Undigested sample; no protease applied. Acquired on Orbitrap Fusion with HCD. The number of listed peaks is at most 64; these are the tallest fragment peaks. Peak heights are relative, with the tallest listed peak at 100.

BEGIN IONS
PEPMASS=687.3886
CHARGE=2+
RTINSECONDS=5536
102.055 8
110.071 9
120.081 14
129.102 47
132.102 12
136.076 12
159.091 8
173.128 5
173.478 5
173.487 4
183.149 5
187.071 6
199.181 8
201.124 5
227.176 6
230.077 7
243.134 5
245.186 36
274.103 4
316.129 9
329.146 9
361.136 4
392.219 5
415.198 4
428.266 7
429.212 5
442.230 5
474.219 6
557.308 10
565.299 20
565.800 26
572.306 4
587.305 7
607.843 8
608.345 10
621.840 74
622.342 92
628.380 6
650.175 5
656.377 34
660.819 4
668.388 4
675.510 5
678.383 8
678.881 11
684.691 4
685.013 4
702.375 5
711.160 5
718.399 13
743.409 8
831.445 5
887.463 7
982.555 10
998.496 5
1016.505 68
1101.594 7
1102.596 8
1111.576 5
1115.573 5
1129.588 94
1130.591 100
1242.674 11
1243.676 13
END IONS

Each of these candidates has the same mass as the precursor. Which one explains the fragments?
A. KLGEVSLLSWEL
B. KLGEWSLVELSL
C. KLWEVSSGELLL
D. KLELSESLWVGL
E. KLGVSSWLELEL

Result: C, KLWEVSSGELLL.

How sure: very high
Ion assignments: 1130.59 [b10 iso1], 1129.59 [b10], 622.34 [b11^2 iso1], 621.84 [b11^2], 1016.51 [b9], 245.19 [y2], 656.38 [b5], 565.80 [b10^2 iso1], 565.30 [b10^2], 1243.68 [b11 iso1], 718.40 [y7], 132.10 [y1], 678.88 [parent-NH3^2], 1242.67 [b11], 557.31 [b4], 316.13 [internal WE], 159.09 [W immonium], 678.38 [parent-H2O^2], 102.06 [E immonium], 743.41 [b6], 1102.60 [a10 iso1], 887.46 [b8], 1101.59 [a10], 428.27 [b3], 628.38 [a5], 187.07 [internal GE], 227.18 [y2-H2O], 998.50 [b9-H2O], 1111.58 [b10-H2O], 243.13 [internal EL], 429.21 [internal LWE], 415.20 [internal WEV], 361.14 [internal SSGE], 274.10 [internal SGE]